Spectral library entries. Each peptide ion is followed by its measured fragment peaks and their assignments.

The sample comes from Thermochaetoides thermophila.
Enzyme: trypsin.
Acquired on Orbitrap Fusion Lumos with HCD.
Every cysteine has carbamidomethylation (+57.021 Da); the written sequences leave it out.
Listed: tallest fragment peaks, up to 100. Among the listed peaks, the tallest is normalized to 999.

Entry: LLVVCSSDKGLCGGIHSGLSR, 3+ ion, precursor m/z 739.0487
185.165; I=48 [internal LV-CO]
199.145; I=53 [internal VV]
199.181; I=633 [a2]
213.160; I=60 [internal LV]
220.075; I=17 [internal CS-CO]
226.119; I=24
227.176; I=999 [b2]
232.112; I=17 [internal VC-CO]
243.080; I=17
244.129; I=26 [internal DK]
248.070; I=38 [internal CS]
256.130; I=18
260.107; I=61 [internal VC]
262.151; I=48 [y2]
281.223; I=47
312.229; I=32 [internal LVV]
317.092; I=20 [internal CSS-H2O]
319.673; I=31 [y6-H2O 2+]
326.245; I=362 [b3]
328.678; I=130 [y6 2+]
335.103; I=18 [internal CSS]
347.139; I=16 [internal VCS]
359.176; I=41 [internal VVC]
387.207; I=16
397.318; I=30 [a4]
418.194; I=16 [internal SSDK]
425.313; I=38 [b4]
432.119; I=25
432.257; I=117 [y4]
442.242; I=26 [y9 2+]
450.130; I=77 [internal CSSD]
486.275; I=21
501.274; I=18 [y5-H2O]
519.289; I=289 [y5]
522.257; I=56 [y10 2+]
549.198; I=31
578.225; I=30
588.299; I=20
591.943; I=23
597.615; I=123
607.310; I=65 [y12 2+]
630.638; I=152 [y18 3+]
635.247; I=23
639.322; I=20 [y6-NH3]
656.349; I=319 [y6]
657.991; I=22
662.849; I=17 [y13-NH3 2+]
663.661; I=169 [y19 3+]
663.995; I=237 [y19 3+ isotope]
671.358; I=259 [y13 2+]
677.294; I=17
701.355; I=59 [y20 3+]
720.341; I=17
728.871; I=71 [y14 2+]
733.381; I=17 [precursor-NH3 3+]
734.315; I=22
748.331; I=49
763.382; I=20 [y15-H2O 2+]
769.433; I=45 [y7]
772.387; I=127 [y15 2+]
806.898; I=39 [y16-H2O 2+]
815.903; I=357 [y16 2+]
826.454; I=79 [y8]
833.388; I=27
841.904; I=19
847.399; I=27
878.405; I=27
883.476; I=258 [y9]
886.914; I=88 [y17-H2O 2+]
887.410; I=175 [y17-NH3 2+]
895.919; I=778 [y17 2+]
899.948; I=16
908.361; I=24
936.448; I=70 [y18-H2O 2+]
945.453; I=695 [y18 2+]
975.461; I=16
985.982; I=42 [y19-H2O 2+]
986.482; I=60 [y19-NH3 2+]
994.987; I=430 [y19 2+]
1022.404; I=19
1025.493; I=21 [y10-H2O]
1026.484; I=28 [y10-NH3]
1043.506; I=334 [y10]
1051.529; I=48 [y20 2+]
1052.031; I=69 [y20 2+ isotope]
1059.552; I=29 [b10]
1135.490; I=23
1156.591; I=110 [y11]
1172.634; I=16 [b11]
1195.601; I=18 [y12-H2O]
1196.592; I=24 [y12-NH3]
1213.612; I=445 [y12]
1234.556; I=25
1272.547; I=19
1333.628; I=21
1341.707; I=82 [y13]
1371.618; I=21
1456.732; I=37 [y14]
1543.765; I=33 [y15]
1630.797; I=41 [y16]
Confidence in the match: almost certain, 99%

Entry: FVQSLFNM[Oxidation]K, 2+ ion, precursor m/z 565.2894
183.149; I=139
189.087; I=132
197.128; I=166
201.123; I=318
213.573; I=92
214.155; I=208
217.081; I=160
219.149; I=999 [a2]
221.457; I=86
227.103; I=102
229.118; I=584
235.107; I=110
247.143; I=234 [b2]
262.104; I=120
262.120; I=111
262.755; I=88
342.201; I=115
374.394; I=91
374.429; I=91
408.192; I=168 [y3]
433.215; I=179 [y7-H2O 2+]
474.236; I=102
499.707; I=128
511.715; I=114
523.418; I=94
550.610; I=176
550.945; I=152
555.259; I=374 [y4]
555.827; I=153
604.336; I=112
668.341; I=134 [y5]
690.330; I=137
691.378; I=148 [y6-CH4SO]
714.714; I=115
755.373; I=364 [y6]
799.449; I=199
802.406; I=183
803.411; I=188
819.433; I=239 [y7-CH4SO]
843.927; I=163
866.409; I=285 [y7-NH3]
883.434; I=441 [y7]
887.439; I=253
900.491; I=202
1071.921; I=113
Confidence in the match: almost certain, 99%